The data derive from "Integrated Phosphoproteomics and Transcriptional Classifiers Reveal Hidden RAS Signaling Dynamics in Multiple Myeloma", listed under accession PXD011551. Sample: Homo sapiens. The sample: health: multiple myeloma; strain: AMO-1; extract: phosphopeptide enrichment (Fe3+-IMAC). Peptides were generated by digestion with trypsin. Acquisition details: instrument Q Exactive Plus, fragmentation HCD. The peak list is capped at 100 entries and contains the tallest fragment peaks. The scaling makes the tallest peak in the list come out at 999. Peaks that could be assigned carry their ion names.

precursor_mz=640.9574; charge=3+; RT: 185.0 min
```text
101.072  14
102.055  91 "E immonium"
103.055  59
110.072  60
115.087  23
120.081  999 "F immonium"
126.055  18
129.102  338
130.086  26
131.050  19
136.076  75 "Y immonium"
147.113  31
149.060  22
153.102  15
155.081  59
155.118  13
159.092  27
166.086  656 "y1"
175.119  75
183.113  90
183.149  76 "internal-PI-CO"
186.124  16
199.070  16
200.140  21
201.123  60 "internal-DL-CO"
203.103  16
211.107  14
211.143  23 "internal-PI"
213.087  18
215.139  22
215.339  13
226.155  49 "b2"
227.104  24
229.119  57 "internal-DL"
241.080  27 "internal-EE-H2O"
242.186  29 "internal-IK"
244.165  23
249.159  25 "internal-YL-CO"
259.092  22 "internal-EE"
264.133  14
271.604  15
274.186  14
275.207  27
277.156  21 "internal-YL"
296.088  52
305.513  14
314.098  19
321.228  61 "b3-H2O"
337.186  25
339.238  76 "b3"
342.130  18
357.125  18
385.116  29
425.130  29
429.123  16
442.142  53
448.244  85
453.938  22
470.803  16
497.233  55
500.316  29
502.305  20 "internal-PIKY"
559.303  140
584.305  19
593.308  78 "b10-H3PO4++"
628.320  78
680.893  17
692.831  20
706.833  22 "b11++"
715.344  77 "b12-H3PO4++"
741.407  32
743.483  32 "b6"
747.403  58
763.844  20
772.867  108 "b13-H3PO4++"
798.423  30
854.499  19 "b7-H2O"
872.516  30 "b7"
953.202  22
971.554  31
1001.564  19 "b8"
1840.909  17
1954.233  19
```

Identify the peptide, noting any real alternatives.
  KPIKYLEES(ph)DEDDLF, probability 0.99

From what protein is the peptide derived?
DNA topoisomerase 2-alpha (TOP2A, P11388), residues 1517 to 1531.

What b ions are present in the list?
b2, b3, b6, b7, b8 and b11.